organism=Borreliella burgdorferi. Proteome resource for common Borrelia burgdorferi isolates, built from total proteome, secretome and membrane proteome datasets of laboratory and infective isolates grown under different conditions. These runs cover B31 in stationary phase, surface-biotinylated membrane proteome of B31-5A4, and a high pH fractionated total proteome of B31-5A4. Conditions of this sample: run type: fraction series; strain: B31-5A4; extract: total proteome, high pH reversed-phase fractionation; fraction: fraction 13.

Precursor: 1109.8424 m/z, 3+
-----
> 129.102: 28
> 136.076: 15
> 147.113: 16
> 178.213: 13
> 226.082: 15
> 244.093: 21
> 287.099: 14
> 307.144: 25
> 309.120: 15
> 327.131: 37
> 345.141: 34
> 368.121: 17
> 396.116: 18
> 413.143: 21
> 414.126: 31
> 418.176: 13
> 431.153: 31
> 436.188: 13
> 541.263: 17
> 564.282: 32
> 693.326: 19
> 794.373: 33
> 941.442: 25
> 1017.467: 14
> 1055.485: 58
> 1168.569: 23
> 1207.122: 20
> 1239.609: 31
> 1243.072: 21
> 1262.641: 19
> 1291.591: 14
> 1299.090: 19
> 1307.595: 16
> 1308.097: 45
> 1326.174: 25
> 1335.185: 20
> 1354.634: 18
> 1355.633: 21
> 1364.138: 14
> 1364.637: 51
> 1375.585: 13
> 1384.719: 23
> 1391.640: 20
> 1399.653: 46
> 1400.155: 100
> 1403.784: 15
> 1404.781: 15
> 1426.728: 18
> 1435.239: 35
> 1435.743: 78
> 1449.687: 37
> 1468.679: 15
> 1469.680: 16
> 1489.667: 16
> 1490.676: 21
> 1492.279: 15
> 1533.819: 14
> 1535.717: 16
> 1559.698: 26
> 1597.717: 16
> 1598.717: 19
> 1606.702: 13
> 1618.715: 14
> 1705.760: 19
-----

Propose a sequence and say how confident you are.
SGNGDVALEYERYYIENDALNFTEKEC[Carbamidomethyl]K [very high]

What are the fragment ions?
[(129.102, "y1-H2O"), (136.076, "Y immonium"), (147.113, "y1"), (287.099, "int(NGD)"), (307.144, "y2"), (413.143, "b5-H2O"), (414.126, "b5-NH3"), (418.176, "y3-H2O"), (431.153, "b5"), (436.188, "y3"), (564.282, "y4"), (693.326, "y5"), (794.373, "y6"), (941.442, "y7"), (1055.485, "y8"), (1168.569, "y9"), (1239.609, "y10"), (1243.072, "y19++"), (1291.591, "b12"), (1299.090, "y20-NH3++"), (1307.595, "y20++"), (1308.097, "y20++ M+1"), (1354.634, "y11"), (1355.633, "y21-NH3++"), (1364.138, "y21++"), (1399.653, "y22++"), (1400.155, "y22++ M+1"), (1468.679, "y12"), (1469.680, "y12 M+1"), (1597.717, "y13"), (1598.717, "y13 M+1")]

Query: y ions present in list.
y1, y2, y3, y4, y5, y6, y7, y8, y9, y10, y11, y12, y13, y19, y20, y21 and y22.

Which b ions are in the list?
b5 and b12.

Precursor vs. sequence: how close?
With a calculated m/z of 1109.8419, the error comes to +0.5 ppm.

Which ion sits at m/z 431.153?
The peak at m/z 431.153 belongs to b5, i.e. the first 5 residues (SGNGD), charge 1+.